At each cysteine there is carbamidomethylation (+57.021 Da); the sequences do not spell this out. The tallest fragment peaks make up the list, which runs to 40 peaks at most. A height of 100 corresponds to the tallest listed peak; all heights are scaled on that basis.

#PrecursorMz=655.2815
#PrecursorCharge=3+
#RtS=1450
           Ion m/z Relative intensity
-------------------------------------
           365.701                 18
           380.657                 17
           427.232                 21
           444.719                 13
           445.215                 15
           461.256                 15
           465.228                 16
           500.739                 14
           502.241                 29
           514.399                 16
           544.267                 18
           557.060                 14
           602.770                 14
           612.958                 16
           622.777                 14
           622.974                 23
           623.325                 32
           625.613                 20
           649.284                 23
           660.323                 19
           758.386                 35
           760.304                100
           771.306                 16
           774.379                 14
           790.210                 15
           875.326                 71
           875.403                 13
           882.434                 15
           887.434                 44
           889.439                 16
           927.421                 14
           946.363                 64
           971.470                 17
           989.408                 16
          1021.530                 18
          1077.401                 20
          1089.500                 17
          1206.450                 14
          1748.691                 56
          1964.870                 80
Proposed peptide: SKPGAAM[+15.9949]VEMADGY[+79.9663]AVDR (prob. 90%)
Modifications: oxidation on M7 and phosphorylation on Y14
Molecular formula: C78H127N22O31PS2
Precursor mass error: +0.5 ppm
Matched intensity: 49%
Organism: Homo sapiens
Observed mass: 1962.823 Da
Peak annotations:
y6(2+)	380.657
b10-H2O(2+)	500.739
b12(2+)	602.770
b13-NH3(2+)	622.777
prec-H2O(3+)	649.284
b8	758.386
y6	760.304
y7	875.326
b9	887.434
y8	946.363
y9	1077.401
b11	1089.500
y10	1206.450
y16	1748.691

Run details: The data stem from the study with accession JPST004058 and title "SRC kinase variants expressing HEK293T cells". The sample was taken from Homo sapiens. Enzyme used for proteolysis: trypsin.